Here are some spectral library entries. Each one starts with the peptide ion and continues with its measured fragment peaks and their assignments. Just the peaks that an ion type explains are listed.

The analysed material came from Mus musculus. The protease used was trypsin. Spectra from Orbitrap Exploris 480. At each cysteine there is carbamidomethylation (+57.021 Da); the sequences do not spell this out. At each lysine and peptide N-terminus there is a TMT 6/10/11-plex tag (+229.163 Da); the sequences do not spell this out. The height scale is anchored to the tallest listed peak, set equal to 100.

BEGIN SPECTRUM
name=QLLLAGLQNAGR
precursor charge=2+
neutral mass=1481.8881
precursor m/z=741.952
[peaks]
1125.6741;91 <y11>
1066.6748;9 <b8>
1012.5915;74 <y10>
938.6198;24 <b7>
899.5067;58 <y9>
825.5402;73 <b6>
786.4211;50 <y8>
768.5192;30 <b5>
715.3856;27 <y7>
697.4827;49 <b4>
584.3973;75 <b3>
556.4060;11 <a3>
471.3130;75 <b2>
443.3193;19 <a2>
417.2221;10 <y4>
358.2289;100 <b1>
242.1500;11 <LAG internal>
230.1704;83 <tag ion>
215.1145;10 <y2-NH3>
175.1193;27 <y1>
158.0923;18 <y1-NH3>
END SPECTRUM
Conf.: 0.99

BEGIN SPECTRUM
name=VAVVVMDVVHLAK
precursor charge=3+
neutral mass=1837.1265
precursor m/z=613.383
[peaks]
1141.6816;12 <b9>
1042.6124;28 <b8>
943.5489;100 <b7>
796.5265;7 <y5>
697.4719;85 <b5>
598.4120;68 <b4>
560.3981;70 <y3>
499.3449;37 <b3>
447.3125;81 <y2>
400.2757;22 <b2>
376.2758;47 <y1>
349.2351;19 <y4++>
346.1439;8 <VMD internal>
329.2373;11 <b1>
251.1495;7 <HL internal>
247.0748;9 <MD internal>
237.1340;4 <VH internal>
230.1709;40 <tag ion>
223.1547;11 <HL-CO internal>
110.0714;73 <imm. H>
END SPECTRUM
Conf.: 0.99

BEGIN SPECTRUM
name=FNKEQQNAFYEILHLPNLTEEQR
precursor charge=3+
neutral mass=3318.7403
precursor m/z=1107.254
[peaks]
2084.1089;11 <b13>
1971.0354;2 <b12>
1943.0420;7 <a12>
1857.9537;100 <b11>
1840.9409;13 <b11-NH3>
1829.9563;12 <a11>
1728.9004;23 <b10>
1711.8800;3 <b10-NH3>
1700.9126;8 <a10>
1565.8405;41 <b9>
1418.7797;45 <b8>
1401.7405;4 <b8-NH3>
1390.7808;13 <a8>
1349.7166;11 <y11>
1347.7465;36 <b7>
1330.7129;3 <b7-NH3>
1319.7517;6 <a7>
1236.6351;21 <y10>
1233.6926;11 <b6>
1219.6115;2 <y10-NH3>
1205.6964;5 <a6>
1105.6432;7 <b5>
1099.5745;20 <y9>
1082.5527;2 <y9-NH3>
1077.6512;2 <a5>
986.4965;79 <y8>
977.5778;9 <b4>
969.4668;6 <y8-NH3>
949.5843;3 <a4>
889.4400;3 <y7>
872.4116;2 <y7-NH3>
774.9169;2 <b9-NH3++>
662.3110;3 <y5>
432.2200;4 <y3>
377.2379;2 <b1>
364.2341;4 <ILH internal>
325.1873;3 <LPN internal>
303.1774;8 <y2>
251.1501;7 <LH internal>
230.1701;10 <tag ion>
223.1552;6 <LH-CO internal>
212.1029;4 <PN internal>
175.1190;5 <y1>
136.0756;3 <imm. Y>
120.0806;2 <imm. F>
110.0713;19 <imm. H>
END SPECTRUM
Conf.: 0.99